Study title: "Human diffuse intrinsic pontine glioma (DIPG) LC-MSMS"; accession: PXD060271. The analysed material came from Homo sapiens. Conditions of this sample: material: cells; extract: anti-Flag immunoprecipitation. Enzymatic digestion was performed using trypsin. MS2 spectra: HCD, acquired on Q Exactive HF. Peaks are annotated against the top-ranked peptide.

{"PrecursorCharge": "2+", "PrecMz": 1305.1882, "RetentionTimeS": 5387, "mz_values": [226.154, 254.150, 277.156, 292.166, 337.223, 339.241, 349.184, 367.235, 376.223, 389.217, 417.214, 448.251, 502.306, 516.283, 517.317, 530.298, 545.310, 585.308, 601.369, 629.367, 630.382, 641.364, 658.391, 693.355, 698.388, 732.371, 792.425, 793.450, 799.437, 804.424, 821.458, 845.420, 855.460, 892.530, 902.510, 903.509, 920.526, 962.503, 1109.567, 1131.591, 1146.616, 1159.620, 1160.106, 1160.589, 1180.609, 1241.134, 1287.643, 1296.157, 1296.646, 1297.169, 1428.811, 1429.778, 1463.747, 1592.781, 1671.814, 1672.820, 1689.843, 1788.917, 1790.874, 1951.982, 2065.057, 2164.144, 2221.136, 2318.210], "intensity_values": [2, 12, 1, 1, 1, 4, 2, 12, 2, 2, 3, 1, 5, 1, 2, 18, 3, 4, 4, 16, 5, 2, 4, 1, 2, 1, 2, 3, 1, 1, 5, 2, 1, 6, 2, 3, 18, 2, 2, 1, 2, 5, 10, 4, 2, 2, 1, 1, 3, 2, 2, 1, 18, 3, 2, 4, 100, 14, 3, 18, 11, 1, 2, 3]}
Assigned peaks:
254.150,int(PGV)
277.156,int(IY)
292.166,b2
349.184,y3
367.235,int(PGVI)
376.223,int(VIY)
389.217,b3
417.214,int(YPGV)
448.251,y4
517.317,a5
530.298,int(PGVIY)
545.310,b5
585.308,y5
629.367,int(PGVIYV)
641.364,b6-NH3
658.391,b6
698.388,y6
732.371,y12 2+
799.437,y7
804.424,b7-NH3
821.458,b7
845.420,y14 2+
892.530,a8
902.510,b8-H2O
903.509,b8-NH3
920.526,b8
962.503,y8
1109.567,y9
1146.616,b10
1159.620,y20 2+
1180.609,y10
1241.134,y21 2+
1296.157,precursor-H2O 2+
1296.646,precursor-NH3 2+
1429.778,b12
1463.747,y12
1592.781,y13
1671.814,y14-H2O
1672.820,y14-NH3
1689.843,y14
1788.917,y15
1951.982,y16
2065.057,y17
2164.144,y18
2221.136,y19
2318.210,y20
ID: KYPGVIYVPEPWAFYTLHVSSR (almost certain, 99%)
Chemical formula: C127H181N29O31
Calculated mass: 2608.3478 Da
Precursor mass error: +5.4 ppm
Intensity explained: 86%
Backbone bonds with an ion: 18 of 21
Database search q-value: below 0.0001
Protein match: Ceroid-lipofuscinosis neuronal protein 6 (CLN6, Q9NWW5)
Location: 289-310
Species: Homo sapiens
Observed mass: 2608.362 Da
Stretches of unproven order: P11-W12, S20-R22